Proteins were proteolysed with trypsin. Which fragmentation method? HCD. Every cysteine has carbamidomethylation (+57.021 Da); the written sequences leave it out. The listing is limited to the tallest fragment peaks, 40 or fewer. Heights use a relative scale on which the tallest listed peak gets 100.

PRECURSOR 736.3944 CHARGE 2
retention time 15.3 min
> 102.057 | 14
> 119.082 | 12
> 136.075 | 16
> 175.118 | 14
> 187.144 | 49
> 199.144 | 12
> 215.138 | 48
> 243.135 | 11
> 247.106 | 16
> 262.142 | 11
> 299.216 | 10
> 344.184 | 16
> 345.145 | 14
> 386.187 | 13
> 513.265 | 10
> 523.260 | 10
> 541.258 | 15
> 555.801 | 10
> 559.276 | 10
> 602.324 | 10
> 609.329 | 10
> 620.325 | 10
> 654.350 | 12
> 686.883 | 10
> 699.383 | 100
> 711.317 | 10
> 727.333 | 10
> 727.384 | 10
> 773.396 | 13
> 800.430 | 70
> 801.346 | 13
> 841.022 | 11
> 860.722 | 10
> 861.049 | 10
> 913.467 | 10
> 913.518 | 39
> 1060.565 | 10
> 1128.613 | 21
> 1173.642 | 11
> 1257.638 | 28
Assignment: TLESQLTPQAVER
Certainty: 0.99
PTMs: none
Elemental formula: C62H106N18O23
Calculated monoisotopic mass: 1470.7678 Da
Precursor error: +4.4 ppm
Cleavages seen: 7 of 12
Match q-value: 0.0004
Neutral mass: 1470.774 Da
Order not shown by the fragments: T1-L2, S4-Q5, Q9-E12
Marked peaks: 175.118 -> y1+ | 602.324 -> y5+ | 699.383 -> y6+ | 800.430 -> y7+ | 913.518 -> y8+ | 1128.613 -> y10+ | 1257.638 -> y11+ | 215.138 -> b2+ | 344.184 -> b3+ | 559.276 -> b5+ | 773.396 -> b7+ | 555.801 -> y10-H2O++ | 620.325 -> y11-H2O++ | 541.258 -> b5-H2O+ | 654.350 -> b6-H2O+ | 187.144 -> a2+ | 727.384 -> parent-H2O++ | 243.135 -> internal LE | 345.145 -> internal ESQ | 102.057 -> imm E